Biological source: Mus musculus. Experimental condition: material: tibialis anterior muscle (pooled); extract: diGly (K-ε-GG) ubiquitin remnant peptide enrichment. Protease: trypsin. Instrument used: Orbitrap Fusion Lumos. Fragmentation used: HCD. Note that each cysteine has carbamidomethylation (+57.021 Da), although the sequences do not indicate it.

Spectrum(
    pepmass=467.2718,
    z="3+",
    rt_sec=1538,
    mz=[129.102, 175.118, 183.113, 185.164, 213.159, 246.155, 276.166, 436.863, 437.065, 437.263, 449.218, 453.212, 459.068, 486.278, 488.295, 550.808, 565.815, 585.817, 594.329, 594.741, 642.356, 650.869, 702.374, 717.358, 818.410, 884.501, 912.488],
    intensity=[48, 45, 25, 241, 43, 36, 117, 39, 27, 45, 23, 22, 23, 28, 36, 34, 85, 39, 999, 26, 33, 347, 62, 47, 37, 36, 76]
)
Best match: VISK[GG]RPISETR
Assignment confidence: 0.99
PTMs: a diglycine remnant of ubiquitin on K4; Molecular formula: C59H106N20O19; Precursor error: -0.5 ppm; Cleavages seen: 6 of 10; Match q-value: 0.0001; Protein: Titin (Ttn, A2ASS6); Protein positions: 29990-30000; Observed mass: 1398.794 Da
Explained peaks: 175.118 is y1, 185.164 is a2, 213.159 is b2, 276.166 is y2, 486.278 is internal SK[GG]R, 550.808 is y8++, 585.817 is y9-NH3++, 594.329 is y9++, 642.356 is y10-NH3++, 650.869 is y10++, 702.374 is y6